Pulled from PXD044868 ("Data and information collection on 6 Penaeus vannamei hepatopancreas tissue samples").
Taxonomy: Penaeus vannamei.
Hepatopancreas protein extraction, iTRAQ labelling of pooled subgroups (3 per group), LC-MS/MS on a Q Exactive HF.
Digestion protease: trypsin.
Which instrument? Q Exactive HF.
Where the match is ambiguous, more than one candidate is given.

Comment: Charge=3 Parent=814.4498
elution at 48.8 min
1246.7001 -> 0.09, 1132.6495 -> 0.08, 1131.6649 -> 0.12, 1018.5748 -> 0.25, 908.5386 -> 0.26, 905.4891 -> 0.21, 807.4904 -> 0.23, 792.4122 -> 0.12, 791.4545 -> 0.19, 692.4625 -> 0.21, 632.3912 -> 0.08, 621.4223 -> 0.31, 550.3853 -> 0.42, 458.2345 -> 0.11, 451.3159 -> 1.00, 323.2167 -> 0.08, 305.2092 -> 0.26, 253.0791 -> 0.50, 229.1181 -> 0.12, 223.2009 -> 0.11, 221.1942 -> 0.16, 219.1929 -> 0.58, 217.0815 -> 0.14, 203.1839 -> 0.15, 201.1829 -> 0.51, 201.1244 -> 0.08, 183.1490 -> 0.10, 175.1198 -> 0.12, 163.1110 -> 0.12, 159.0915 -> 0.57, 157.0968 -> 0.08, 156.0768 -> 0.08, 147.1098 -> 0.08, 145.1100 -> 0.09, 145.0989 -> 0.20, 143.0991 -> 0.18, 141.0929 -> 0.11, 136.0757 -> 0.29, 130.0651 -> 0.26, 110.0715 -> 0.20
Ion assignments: 451.3159 -> y1, 159.0915 -> imm W, 550.3853 -> y2, 621.4223 -> y3, 908.5386 -> y6, 1018.5748 -> b6, 807.4904 -> y5, 692.4625 -> y4, 905.4891 -> b5, 217.0815 -> int. DT, 229.1181 -> b2, 1131.6649 -> b7, 1246.7001 -> b8, 201.1244 -> a2
Proposed peptide: IDDK[iTRAQ8plex]ELIDTWTDAAVK[iTRAQ8plex]
How sure: 0.99
Modifications: an iTRAQ 8-plex tag on K4 and an iTRAQ 8-plex tag on K16
Chemical formula: C95[13C]14H177N25[15N]2O35
Precursor error: -1.4 ppm
Matched intensity: 45%
Cleavages seen: 11 of 15
Source protein: Maestro heat-like repeat-containing protein family member 1 (C7M84_012302, A0A3R7QJI0)
Position in protein: 94-109
Protein's organism: Penaeus vannamei
Measured neutral mass: 2440.328 Da
Order taken from the database: I1-D2, D3-E5, T9-W10